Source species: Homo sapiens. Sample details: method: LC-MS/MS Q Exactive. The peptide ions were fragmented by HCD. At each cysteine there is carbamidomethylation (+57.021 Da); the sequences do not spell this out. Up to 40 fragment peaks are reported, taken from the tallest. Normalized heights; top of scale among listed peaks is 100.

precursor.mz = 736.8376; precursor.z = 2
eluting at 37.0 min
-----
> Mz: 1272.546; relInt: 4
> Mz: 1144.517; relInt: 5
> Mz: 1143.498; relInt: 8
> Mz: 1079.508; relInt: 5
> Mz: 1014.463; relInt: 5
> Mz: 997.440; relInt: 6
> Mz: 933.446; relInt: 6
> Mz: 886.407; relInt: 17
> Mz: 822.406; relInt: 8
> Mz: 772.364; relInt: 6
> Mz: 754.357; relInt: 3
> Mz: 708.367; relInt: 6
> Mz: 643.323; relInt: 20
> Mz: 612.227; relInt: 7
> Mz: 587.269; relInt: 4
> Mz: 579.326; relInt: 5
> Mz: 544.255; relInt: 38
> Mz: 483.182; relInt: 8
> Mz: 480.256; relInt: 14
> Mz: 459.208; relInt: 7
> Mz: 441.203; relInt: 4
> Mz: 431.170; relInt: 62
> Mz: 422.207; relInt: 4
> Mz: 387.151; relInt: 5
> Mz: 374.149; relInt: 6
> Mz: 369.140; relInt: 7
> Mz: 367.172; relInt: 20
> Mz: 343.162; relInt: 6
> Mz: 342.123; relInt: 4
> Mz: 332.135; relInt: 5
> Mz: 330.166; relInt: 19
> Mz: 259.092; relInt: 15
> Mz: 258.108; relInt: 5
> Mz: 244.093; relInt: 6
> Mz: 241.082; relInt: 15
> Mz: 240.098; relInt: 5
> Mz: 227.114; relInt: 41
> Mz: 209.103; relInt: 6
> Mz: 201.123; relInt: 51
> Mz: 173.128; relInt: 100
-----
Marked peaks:
173.128: a2
431.170: y4
201.123: b2
227.114: y2
544.255: y5
367.172: y4-CH4SO
643.323: y6
330.166: b3
886.407: y8
241.082: int EE-H2O
259.092: int EE
480.256: y5-CH4SO
822.406: y8-CH4SO
1143.498: y10
369.140: int EEQ-H2O
459.208: b4
997.440: y9-NH3
343.162: int NEV
708.367: y7-CH4SO
374.149: y3
244.093: int NE
772.364: y7
209.103: y2-H2O
1014.463: y9
240.098: int EQ-H2O
579.326: y6-CH4SO
387.151: int EEQ
1079.508: y10-CH4SO
258.108: int EQ
342.123: int GM[+15.9949]H
1272.546: y11
587.269: b5
441.203: b4-H2O
754.357: y7-H2O
Possible sequences:
* SLEEQNEVIGM[+15.9949]HA | 0.99
PTMs: oxidation on M11
Elemental formula: C60H97N17O24S
Calculated monoisotopic mass: 1471.6613 Da
From protein: Protein adenylyltransferase FICD (FICD, Q9BVA6)
Residues: 257-269
Protein's organism: Homo sapiens